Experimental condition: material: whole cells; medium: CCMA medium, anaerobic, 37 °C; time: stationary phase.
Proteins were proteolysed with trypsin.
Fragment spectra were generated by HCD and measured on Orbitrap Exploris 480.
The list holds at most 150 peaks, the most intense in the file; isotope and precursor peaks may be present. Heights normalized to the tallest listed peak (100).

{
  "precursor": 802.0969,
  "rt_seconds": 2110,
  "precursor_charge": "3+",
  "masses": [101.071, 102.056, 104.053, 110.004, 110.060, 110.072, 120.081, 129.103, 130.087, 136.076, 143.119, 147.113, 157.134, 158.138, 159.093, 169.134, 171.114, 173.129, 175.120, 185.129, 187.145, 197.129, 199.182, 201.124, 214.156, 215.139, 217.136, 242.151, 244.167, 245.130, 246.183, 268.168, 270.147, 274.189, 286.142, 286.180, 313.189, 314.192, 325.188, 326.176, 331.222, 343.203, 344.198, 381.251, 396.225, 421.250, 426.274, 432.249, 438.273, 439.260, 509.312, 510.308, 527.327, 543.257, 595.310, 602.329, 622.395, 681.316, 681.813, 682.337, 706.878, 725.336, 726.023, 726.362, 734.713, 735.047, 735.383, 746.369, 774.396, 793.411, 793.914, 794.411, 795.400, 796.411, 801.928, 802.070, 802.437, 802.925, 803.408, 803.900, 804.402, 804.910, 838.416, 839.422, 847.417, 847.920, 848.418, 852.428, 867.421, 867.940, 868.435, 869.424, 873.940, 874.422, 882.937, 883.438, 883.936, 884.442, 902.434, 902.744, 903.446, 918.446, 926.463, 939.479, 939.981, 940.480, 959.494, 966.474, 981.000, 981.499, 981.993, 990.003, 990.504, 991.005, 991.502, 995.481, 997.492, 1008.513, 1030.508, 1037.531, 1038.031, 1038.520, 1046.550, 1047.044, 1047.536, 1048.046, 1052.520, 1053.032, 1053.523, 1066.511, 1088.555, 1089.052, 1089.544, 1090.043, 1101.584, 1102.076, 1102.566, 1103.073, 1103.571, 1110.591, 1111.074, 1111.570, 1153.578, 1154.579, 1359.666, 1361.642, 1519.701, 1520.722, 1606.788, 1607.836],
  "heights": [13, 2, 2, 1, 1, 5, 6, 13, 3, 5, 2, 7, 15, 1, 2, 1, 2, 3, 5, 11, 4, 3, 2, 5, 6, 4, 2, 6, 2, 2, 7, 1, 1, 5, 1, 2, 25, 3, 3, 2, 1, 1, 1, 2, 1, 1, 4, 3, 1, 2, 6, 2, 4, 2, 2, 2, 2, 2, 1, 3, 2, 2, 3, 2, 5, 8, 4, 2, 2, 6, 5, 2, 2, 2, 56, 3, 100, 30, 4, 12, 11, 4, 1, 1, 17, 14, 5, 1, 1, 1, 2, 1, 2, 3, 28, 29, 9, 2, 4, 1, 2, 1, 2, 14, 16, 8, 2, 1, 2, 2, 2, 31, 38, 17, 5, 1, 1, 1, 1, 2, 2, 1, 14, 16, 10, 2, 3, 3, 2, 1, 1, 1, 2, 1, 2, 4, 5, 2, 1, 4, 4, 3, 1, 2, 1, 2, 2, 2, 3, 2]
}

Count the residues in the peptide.
Residue count: 21.

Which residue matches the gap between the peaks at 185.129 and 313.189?
That is a gap of 128.060, so it matches glutamine (Q) (residue mass 128.059).

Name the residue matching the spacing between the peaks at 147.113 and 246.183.
The distance between the peaks is 99.070, which fits the residue mass of valine (V), 99.068.

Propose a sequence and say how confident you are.
AIQITIASPENIREWSYGEVK - 0.99

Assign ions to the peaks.
101.071 → immonium Q
102.056 → immonium E
129.103 → y1-H2O
130.087 → y1-NH3
136.076 → immonium Y
147.113 → y1
157.134 → a2
158.138 → a2 isotope
159.093 → immonium W
185.129 → b2
187.145 → internal-IT-CO
197.129 → internal-IT-H2O
214.156 → internal-IQ-CO
215.139 → internal-IT
242.151 → internal-IQ
246.183 → y2
268.168 → internal-TIA-H2O
286.142 → internal-GEV
286.180 → internal-TIA
313.189 → b3
314.192 → b3 isotope
325.188 → internal-QIT-H2O
343.203 → internal-QIT
426.274 → b4
432.249 → y4
509.312 → b5-H2O
527.327 → b5
595.310 → y5
622.395 → b6-H2O
682.337 → y6
746.369 → y12-H2O++
795.400 → y13-NH3++
796.411 → precursor-NH3+++
803.900 → y13++
804.402 → y13++ isotope
804.910 → y13++ 2nd isotope
838.416 → y14-H2O++
847.417 → y14++
847.920 → y14++ isotope
848.418 → y14++ 2nd isotope
868.435 → y7
873.940 → y15-H2O++
874.422 → y15-NH3++
882.937 → y15++
883.438 → y15++ isotope
883.936 → y15++ 2nd isotope
884.442 → y15++ 3rd isotope
939.479 → y16++
939.981 → y16++ isotope
940.480 → y16++ 2nd isotope
981.000 → y17-H2O++
981.499 → y17-H2O++ isotope
981.993 → y17-H2O++ 2nd isotope
990.003 → y17++
990.504 → y17++ isotope
991.005 → y17++ 2nd isotope
991.502 → y17++ 3rd isotope
1037.531 → y18-H2O++
1038.031 → y18-H2O++ isotope
1046.550 → y18++
1047.044 → y18++ isotope
1101.584 → y19-H2O++
1102.076 → y19-NH3++
1110.591 → y19++
1153.578 → y9
1154.579 → y9 isotope
1606.788 → y13

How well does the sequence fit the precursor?
Taking 802.0884 as the calculated m/z, the error equals +10.6 ppm.

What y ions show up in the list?
y1, y2, y4, y5, y6, y7, y9, y13, y14, y15, y16, y17, y18 and y19.

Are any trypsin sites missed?
1 (after R13).